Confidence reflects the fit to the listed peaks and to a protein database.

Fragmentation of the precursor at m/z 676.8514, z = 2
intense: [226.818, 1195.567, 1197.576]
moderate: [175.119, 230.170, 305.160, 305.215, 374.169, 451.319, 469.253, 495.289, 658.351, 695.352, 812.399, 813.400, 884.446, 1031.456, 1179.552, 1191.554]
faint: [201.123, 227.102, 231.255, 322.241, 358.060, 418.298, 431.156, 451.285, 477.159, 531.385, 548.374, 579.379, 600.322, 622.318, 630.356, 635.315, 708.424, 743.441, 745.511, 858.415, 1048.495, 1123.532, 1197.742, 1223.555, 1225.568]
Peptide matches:
- [TMTpro]-W[Trp->Kynurenin]YPEFFR [90%]
Formula: C61[13C]7H90N12[15N]2O15
Error: -0.2 ppm
Share of listed intensity explained: 25%
Cleavages seen: 4 of 6
Neutral mass: 1351.688 Da
Peaks accounted for:
  884.446 b4
  469.253 y3
  658.351 b2
  495.289 b1
  175.119 y1
  695.352 y5
  374.169 internal PEF
  305.215 tag ion
  305.160 y2-NH3
  630.356 a2
  858.415 y6

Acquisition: Protein digestion was performed with trypsin. Run on Orbitrap Fusion Lumos.